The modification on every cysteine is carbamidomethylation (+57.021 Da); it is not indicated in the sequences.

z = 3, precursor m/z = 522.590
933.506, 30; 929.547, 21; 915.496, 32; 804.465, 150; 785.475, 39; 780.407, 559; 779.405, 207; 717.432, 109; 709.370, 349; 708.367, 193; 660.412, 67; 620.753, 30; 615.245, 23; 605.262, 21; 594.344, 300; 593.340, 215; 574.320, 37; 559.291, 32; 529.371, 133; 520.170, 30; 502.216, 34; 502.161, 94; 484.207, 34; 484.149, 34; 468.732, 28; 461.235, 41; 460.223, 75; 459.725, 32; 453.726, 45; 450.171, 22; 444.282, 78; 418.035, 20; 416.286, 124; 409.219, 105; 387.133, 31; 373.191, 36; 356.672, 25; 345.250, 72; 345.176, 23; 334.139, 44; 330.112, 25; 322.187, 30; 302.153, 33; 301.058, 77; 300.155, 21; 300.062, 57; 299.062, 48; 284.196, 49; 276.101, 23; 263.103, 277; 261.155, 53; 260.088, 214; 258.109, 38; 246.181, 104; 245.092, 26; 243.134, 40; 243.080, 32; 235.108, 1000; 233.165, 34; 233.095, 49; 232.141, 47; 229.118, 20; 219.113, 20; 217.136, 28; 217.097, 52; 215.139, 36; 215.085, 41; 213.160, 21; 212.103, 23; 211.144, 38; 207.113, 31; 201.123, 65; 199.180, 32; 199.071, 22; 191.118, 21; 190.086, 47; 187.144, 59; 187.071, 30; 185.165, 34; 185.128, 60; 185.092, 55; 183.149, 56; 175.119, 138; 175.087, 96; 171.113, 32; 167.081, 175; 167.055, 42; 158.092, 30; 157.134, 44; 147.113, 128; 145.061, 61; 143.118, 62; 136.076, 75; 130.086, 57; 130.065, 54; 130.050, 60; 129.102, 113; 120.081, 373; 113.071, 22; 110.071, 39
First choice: EMSGDLESGMLAVVK - 99%
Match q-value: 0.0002
Protein: Annexin (anxa11a, A0A8C4GN54)
Location: 478-492
Neutral mass: 1564.748 Da
Peak annotations: y1-H2O = 129.102; y1-NH3 = 130.086; y1 = 147.113; a2 = 233.095; b2-H2O = 243.080; y2 = 246.181; b3-H2O = 330.112; y3 = 345.250; b4-H2O = 387.133; y4 = 416.286; b5-H2O = 502.161; b5 = 520.170; y5 = 529.371; b6-H2O = 615.245; y6 = 660.412; y7 = 717.432; y8 = 804.465; y9-H2O = 915.496; y9 = 933.506

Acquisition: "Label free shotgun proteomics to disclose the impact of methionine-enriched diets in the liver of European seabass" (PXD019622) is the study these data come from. Sample source (organism): Dicentrarchus labrax. Sample details: material: liver; time: 85 days of feeding. Proteolytic enzyme: trypsin. Acquired on Q Exactive.